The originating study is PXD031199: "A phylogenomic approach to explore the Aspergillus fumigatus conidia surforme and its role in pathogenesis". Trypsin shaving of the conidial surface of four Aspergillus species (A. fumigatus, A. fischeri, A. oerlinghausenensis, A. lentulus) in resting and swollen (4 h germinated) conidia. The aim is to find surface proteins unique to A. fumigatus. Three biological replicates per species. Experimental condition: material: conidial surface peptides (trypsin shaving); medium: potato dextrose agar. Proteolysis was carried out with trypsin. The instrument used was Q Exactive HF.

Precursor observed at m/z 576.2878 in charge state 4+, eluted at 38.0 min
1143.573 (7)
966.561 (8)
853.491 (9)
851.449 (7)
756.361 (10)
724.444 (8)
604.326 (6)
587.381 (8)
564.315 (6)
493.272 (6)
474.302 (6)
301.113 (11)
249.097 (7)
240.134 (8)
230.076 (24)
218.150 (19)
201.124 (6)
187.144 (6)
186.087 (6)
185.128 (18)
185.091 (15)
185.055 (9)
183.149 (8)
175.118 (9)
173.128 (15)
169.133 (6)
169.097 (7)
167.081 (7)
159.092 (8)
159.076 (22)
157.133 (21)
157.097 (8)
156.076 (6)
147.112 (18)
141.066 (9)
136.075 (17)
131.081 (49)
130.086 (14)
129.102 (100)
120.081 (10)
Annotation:
147.11: y1
218.15: y2
604.33: y5
1143.57: y9
159.08: b2
129.10: y1-H2O
130.09: y1-NH3
201.12: y2-NH3
141.07: b2-H2O
131.08: a2
301.11: internal ADN
159.09: W immonium
Possible peptides:
- SADNASPSIKTSPWQQKEEAK (prob. 90%)
Mods: none
Formula: C98H156N28O36
Calculated monoisotopic mass: 2301.1237 Da